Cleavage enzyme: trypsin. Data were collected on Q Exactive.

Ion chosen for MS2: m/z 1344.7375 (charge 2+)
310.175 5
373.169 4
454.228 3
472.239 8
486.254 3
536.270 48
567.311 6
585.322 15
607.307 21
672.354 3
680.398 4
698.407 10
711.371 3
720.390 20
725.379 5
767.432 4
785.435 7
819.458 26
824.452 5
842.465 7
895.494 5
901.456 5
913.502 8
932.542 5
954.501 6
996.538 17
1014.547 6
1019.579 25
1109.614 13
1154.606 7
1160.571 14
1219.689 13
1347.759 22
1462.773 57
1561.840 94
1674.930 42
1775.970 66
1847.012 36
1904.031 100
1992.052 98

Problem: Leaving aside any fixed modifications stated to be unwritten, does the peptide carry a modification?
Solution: No, there is none to report.

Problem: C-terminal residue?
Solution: Lysine (K).

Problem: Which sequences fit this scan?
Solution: AETAVLLSGATIVDQSISIVLAPEYK - high, 99%

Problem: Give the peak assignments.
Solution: 310.175: y2, 536.270: y4, 607.307: y5, 720.390: y6, 819.458: y7, 932.542: y8, 1019.579: y9, 1219.689: y11, 1347.759: y12, 1462.773: y13, 1561.840: y14, 1674.930: y15, 1775.970: y16, 1847.012: y17, 1904.031: y18, 373.169: b4, 472.239: b5, 585.322: b6, 698.407: b7, 785.435: b8, 842.465: b9, 913.502: b10, 1014.547: b11, 454.228: b5-H2O, 567.311: b6-H2O, 680.398: b7-H2O, 767.432: b8-H2O, 824.452: b9-H2O, 996.538: b11-H2O, 1109.614: b12-H2O